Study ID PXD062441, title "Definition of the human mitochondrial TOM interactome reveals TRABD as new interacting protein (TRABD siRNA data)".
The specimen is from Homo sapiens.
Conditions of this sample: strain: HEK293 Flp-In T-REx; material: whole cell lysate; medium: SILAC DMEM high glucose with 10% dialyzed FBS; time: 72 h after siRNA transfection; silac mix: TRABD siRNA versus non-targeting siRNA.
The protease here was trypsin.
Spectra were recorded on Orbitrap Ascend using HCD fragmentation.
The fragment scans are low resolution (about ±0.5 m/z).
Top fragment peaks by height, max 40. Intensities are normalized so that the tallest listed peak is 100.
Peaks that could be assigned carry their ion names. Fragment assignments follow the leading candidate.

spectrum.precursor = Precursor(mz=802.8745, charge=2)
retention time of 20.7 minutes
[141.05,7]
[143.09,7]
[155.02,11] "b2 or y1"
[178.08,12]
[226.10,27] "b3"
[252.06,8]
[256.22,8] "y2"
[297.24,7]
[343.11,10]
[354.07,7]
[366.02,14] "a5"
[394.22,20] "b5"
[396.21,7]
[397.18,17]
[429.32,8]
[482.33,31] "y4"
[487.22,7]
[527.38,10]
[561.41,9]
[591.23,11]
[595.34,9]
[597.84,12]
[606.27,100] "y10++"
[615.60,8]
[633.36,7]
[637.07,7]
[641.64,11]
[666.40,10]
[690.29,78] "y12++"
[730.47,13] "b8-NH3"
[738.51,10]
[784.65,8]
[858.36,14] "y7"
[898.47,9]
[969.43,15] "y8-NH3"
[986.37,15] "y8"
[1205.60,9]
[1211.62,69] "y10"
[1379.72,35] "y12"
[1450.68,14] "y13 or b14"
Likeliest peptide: GPAPAPQQC(+57.02)SEPETK(+8.01)
Certainty: 99%
Modified residues: carbamidomethylation on C9 and a heavy SILAC label on K15 | Theoretical neutral mass: 1603.7392 Da | Intensity explained: 67% | Bond coverage: 6 of 14 | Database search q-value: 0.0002 | Protein: Rab-like protein 6 (RABL6, Q3YEC7) | Residues: 483-497